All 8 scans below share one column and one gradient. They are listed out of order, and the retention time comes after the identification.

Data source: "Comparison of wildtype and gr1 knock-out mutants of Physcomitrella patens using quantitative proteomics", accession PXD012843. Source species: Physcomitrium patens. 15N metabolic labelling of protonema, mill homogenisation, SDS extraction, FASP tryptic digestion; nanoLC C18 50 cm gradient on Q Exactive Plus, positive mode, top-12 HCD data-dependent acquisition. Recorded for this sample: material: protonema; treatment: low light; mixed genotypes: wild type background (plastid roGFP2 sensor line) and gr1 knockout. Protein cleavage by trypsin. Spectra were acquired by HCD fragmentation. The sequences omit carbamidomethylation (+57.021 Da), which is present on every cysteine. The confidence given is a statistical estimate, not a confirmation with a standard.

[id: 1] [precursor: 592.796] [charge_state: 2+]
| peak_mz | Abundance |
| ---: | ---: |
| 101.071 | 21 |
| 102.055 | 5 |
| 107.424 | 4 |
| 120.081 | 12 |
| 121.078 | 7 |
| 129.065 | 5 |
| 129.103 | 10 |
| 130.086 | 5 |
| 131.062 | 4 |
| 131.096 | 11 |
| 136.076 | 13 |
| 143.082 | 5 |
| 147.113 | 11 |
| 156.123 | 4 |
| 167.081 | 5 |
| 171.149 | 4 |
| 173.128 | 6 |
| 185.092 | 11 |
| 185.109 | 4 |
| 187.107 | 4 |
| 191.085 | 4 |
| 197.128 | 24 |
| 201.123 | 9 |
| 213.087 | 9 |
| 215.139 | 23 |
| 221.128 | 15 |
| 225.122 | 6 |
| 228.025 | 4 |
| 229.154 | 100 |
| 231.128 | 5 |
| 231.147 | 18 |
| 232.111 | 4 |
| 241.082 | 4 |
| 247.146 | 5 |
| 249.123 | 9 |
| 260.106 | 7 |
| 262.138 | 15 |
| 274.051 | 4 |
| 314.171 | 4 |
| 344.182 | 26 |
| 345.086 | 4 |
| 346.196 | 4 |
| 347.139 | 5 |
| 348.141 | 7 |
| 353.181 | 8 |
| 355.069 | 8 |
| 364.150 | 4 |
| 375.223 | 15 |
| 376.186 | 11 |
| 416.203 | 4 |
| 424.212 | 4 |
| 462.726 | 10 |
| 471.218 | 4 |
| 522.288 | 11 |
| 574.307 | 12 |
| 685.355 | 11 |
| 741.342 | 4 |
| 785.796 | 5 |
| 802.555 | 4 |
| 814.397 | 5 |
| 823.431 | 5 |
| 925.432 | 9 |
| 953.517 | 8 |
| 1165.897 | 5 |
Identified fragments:
a2	215.14
Q immonium	101.07
y3	375.22
y2	262.14
Y immonium	136.08
F immonium	120.08
y4	522.29
internal FLD	376.19
y5	685.36
y1	147.11
y1-H2O	129.10
y7-H2O 2+	462.73
y7-NH3	925.43
b3-H2O	353.18
b2-H2O	225.12
y1-NH3	130.09
y6	814.40
a1	102.06
ID: ELQEYFLDK
How sure: confident
tR = 129.2 min

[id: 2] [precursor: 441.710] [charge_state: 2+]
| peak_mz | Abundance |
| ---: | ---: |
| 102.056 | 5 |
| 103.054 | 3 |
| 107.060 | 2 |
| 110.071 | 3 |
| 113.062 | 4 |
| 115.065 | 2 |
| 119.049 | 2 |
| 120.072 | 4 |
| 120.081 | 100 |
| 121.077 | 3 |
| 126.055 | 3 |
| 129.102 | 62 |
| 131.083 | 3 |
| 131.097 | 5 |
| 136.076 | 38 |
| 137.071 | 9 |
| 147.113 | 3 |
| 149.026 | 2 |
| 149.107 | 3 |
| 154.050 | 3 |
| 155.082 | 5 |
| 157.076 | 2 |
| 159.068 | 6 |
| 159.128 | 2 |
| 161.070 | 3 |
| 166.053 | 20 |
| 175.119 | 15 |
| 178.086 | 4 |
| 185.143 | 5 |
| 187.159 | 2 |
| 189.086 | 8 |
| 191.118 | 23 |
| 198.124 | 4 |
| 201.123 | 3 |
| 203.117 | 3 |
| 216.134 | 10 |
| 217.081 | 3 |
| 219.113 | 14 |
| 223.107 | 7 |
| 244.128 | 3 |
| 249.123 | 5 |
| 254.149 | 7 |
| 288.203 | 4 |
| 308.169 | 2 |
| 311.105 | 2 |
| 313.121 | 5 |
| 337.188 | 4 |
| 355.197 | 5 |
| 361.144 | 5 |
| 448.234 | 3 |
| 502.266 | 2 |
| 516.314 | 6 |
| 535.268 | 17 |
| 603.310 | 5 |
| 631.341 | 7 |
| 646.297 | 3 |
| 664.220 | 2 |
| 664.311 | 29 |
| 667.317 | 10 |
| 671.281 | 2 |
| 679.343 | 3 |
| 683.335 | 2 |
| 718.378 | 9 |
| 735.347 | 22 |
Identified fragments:
F immonium	120.08
y5	664.31
a2	191.12
y6	735.35
y4	535.27
y1	175.12
b2	219.11
internal ES-CO	189.09
E immonium	102.06
y2	288.20
internal ES	217.08
y5-H2O	646.30
y3	448.23
ID: FAESCLR
How sure: confident
tR = 59.4 min

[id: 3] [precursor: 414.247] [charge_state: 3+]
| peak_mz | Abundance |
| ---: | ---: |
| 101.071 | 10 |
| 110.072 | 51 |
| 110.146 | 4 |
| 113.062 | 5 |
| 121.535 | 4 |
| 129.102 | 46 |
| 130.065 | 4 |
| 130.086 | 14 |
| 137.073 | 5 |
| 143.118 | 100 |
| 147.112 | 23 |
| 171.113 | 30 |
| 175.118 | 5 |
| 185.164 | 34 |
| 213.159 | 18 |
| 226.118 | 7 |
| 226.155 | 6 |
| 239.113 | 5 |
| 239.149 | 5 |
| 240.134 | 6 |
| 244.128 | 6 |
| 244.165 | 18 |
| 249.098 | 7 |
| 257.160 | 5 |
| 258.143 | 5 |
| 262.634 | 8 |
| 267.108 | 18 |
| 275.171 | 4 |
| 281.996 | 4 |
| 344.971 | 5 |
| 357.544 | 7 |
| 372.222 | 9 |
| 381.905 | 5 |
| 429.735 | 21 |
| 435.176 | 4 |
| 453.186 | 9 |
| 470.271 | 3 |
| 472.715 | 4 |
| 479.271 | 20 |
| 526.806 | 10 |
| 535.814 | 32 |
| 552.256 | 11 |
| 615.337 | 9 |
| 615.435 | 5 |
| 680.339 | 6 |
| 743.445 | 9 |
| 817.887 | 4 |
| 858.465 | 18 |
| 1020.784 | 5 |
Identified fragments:
a2	143.12
y1-H2O	129.10
internal VL-CO	185.16
y9 2+	535.81
b2	171.11
y1	147.11
y7 2+	429.74
y8 2+	479.27
internal VL	213.16
y2	244.17
y7	858.47
y1-NH3	130.09
Q immonium	101.07
y9-H2O 2+	526.81
y6	743.45
y6 2+	372.22
y9 3+	357.54
y2-H2O	226.16
internal DK	244.13
internal QK	257.16
y8-H2O 2+	470.27
ID: AVLVDKDQKPK
How sure: confident
tR = 28.3 min

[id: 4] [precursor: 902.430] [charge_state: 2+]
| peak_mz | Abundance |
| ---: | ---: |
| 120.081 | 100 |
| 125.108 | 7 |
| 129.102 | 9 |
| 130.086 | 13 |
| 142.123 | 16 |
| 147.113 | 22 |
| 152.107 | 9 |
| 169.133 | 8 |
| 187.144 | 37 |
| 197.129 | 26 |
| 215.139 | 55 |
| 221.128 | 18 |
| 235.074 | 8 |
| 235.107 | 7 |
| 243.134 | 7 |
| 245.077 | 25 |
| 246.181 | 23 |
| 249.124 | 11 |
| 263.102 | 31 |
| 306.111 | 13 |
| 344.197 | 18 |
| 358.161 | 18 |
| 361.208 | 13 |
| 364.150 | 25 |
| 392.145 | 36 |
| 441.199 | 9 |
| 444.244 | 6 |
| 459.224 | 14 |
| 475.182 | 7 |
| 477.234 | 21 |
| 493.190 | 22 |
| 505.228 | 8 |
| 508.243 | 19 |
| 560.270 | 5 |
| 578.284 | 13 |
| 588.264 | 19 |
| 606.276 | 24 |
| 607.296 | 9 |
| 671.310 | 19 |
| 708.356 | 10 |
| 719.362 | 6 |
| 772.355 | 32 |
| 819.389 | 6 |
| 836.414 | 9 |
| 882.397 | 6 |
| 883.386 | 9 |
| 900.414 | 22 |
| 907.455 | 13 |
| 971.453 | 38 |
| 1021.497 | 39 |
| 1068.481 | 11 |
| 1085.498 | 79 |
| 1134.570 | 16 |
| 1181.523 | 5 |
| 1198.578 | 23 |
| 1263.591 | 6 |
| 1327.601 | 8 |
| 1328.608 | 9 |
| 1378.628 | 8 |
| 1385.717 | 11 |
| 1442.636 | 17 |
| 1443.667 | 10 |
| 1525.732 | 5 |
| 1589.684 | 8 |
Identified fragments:
F immonium	120.08
y9	1085.50
b2	215.14
y9-CH4SO	1021.50
y8	971.45
a2	187.14
internal FDE	392.15
y6	772.36
internal FD	263.10
b2-H2O	197.13
internal TFD	364.15
internal DE	245.08
b5	606.28
y2	246.18
y10	1198.58
y1	147.11
internal TFDE	493.19
y7	900.41
b4	477.23
b5-H2O	588.26
y4	508.24
y5	671.31
b3-H2O	344.20
internal TF-CO	221.13
internal DEI	358.16
y12	1442.64
b4-H2O	459.22
y8-CH4SO	907.46
a5	578.28
y1-NH3	130.09
y3	361.21
internal TF	249.12
y6-CH4SO	708.36
y7-NH3	883.39
y7-CH4SO	836.41
y1-H2O	129.10
internal FDEI	505.23
internal FD-CO	235.11
internal EI	243.13
y7-H2O	882.40
b6	719.36
y4-CH4SO	444.24
ID: LTFDEINAQTYM(ox)DVK
How sure: confident
tR = 140.9 min

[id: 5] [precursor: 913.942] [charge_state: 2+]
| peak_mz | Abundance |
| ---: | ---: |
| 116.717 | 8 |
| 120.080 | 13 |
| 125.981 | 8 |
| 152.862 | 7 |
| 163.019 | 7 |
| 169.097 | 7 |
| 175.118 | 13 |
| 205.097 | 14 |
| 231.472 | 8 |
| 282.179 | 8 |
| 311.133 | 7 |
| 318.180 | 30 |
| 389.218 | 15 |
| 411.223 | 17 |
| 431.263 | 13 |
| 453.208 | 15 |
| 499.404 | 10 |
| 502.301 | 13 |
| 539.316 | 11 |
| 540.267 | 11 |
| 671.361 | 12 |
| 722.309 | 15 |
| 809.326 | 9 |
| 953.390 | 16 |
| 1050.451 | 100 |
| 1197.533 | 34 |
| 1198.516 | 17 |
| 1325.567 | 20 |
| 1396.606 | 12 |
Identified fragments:
y10	1050.45
b3	318.18
y12	1325.57
y9	953.39
y6	722.31
y3	453.21
b2	205.10
y1	175.12
F immonium	120.08
b4	431.26
b5	502.30
y13	1396.61
ID: GFLLAQFPGSSPGDYDR
How sure: confident
tR = 159.9 min

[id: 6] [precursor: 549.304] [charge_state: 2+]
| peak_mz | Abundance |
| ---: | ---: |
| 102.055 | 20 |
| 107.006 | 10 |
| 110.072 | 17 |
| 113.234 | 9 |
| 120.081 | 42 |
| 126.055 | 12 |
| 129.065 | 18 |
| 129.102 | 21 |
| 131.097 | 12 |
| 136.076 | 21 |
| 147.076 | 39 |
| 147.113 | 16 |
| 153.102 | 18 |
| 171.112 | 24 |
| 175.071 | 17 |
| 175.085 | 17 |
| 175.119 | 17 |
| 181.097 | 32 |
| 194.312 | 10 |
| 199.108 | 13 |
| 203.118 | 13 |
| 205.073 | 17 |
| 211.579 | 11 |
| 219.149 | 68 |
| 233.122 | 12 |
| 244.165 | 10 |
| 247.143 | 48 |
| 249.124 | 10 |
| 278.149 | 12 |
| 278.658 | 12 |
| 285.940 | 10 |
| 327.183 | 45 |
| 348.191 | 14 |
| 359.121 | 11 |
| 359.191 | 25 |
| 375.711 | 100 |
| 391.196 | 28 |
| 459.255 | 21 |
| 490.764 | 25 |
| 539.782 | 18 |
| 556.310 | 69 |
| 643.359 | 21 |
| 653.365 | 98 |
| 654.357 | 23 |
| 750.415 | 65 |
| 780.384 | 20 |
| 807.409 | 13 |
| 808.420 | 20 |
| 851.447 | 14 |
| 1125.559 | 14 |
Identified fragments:
y8 2+	375.71
y7	653.37
y6	556.31
a2	219.15
y8	750.42
b2	247.14
y7 2+	327.18
F immonium	120.08
internal TP-H2O	181.10
y10-H2O 2+	490.76
internal TP-CO	171.11
y1-H2O	129.10
y5	459.26
y1	147.11
b3	348.19
internal TP	199.11
y6 2+	278.66
internal FT	249.12
ID: VFTPPPPGSAK
How sure: confident
tR = 72.0 min

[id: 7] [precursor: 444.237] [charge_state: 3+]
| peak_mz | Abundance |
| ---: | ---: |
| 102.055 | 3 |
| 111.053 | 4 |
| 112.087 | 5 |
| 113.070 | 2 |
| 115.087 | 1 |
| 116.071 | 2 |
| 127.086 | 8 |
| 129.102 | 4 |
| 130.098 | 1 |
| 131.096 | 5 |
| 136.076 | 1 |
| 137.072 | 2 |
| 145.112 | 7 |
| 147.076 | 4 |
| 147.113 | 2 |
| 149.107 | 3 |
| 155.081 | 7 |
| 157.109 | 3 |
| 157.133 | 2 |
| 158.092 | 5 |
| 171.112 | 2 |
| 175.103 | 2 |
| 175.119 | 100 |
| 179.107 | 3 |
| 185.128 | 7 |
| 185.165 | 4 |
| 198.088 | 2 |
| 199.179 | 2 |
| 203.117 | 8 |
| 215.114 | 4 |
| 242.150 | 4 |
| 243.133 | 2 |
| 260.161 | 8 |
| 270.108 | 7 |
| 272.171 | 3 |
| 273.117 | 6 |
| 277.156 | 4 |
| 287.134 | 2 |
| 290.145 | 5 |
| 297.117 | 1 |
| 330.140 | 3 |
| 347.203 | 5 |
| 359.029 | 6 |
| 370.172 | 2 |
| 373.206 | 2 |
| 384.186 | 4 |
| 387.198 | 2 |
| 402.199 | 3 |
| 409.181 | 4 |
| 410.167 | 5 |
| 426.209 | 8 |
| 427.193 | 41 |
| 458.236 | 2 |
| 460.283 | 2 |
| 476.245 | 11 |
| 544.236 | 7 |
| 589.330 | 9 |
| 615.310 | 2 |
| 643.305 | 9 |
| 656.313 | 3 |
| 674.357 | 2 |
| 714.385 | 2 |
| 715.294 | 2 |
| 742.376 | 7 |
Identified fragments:
y1	175.12
y4	476.25
y5	589.33
b5	643.31
b4	544.24
b6	742.38
R-NH3 immonium	112.09
y3	347.20
y1-NH3	158.09
a1	102.06
y1-H2O	157.11
a5	615.31
internal IE	243.13
y4-H2O	458.24
a3	387.20
ID: EREEVVIETAR
How sure: confident
tR = 62.0 min

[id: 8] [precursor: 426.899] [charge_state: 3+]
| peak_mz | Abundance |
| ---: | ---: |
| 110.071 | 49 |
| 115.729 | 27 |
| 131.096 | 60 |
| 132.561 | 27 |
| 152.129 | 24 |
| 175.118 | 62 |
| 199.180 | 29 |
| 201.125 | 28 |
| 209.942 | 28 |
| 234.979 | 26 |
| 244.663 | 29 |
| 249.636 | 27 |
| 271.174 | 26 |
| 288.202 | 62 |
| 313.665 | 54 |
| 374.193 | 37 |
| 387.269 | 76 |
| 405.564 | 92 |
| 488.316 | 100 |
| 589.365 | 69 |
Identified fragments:
y4	488.32
prec-CH4SO 3+	405.56
y3	387.27
y5	589.37
y1	175.12
y2	288.20
y4 2+	244.66
y2-NH3	271.17
ID: KREEM(ox)TTVLR
How sure: confident
tR = 26.1 min